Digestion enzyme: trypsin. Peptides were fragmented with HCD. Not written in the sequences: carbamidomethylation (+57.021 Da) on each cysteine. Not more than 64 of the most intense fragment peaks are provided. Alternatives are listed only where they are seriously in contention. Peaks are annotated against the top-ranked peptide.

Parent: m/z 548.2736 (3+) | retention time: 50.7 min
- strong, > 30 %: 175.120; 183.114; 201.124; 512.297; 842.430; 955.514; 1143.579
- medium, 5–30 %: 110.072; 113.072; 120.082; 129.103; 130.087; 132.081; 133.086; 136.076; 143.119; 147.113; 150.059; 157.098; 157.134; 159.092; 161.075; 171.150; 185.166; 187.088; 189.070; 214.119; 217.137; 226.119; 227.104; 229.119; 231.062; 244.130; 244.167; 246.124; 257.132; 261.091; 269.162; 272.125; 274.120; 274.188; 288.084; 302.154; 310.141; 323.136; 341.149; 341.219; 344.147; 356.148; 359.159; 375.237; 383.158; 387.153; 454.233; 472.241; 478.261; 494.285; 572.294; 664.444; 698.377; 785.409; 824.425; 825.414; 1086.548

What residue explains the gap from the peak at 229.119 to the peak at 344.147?
Gap 115.028: aspartate (D), residue mass 115.027.

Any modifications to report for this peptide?
None.

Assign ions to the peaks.
175.120 (y1), 274.188 (y2), 375.237 (y3), 512.297 (y4), 698.377 (y5), 785.409 (y6), 842.430 (y7), 955.514 (y8), 478.261 (y8²⁺), 1086.548 (y9), 1143.579 (y10), 572.294 (y10²⁺), 229.119 (b2), 344.147 (b3), 494.285 (y4-H2O), 824.425 (y7-H2O), 383.158 (b4-H2O), 201.124 (a2), 129.103 (internal GV-CO), 157.098 (internal GV), 161.075 (internal GM-CO), 189.070 (internal GM), 214.119 (internal GVG), 231.062 (internal DD), 246.124 (internal SW-CO), 272.125 (internal DGV), 274.120 (internal SW), 288.084 (internal DDG), 302.154 (internal GML), 387.153 (internal DDGV), 110.072 (imm(H)), 159.092 (imm(W))

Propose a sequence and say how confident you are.
1. LDDGVGMLGSWHTVR [99%]

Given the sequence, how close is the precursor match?
That is an error of +3.4 ppm, since the calculated m/z is 548.2717.

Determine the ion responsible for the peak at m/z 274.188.
m/z 274.188, ion y2, the last 2 residues (VR), charge 1+.

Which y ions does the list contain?
y1, y2, y3, y4, y5, y6, y7, y8, y9 and y10.

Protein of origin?
Cell adhesion molecule-related/down-regulated by oncogenes (CDON, Q4KMG0), residues 618 to 632.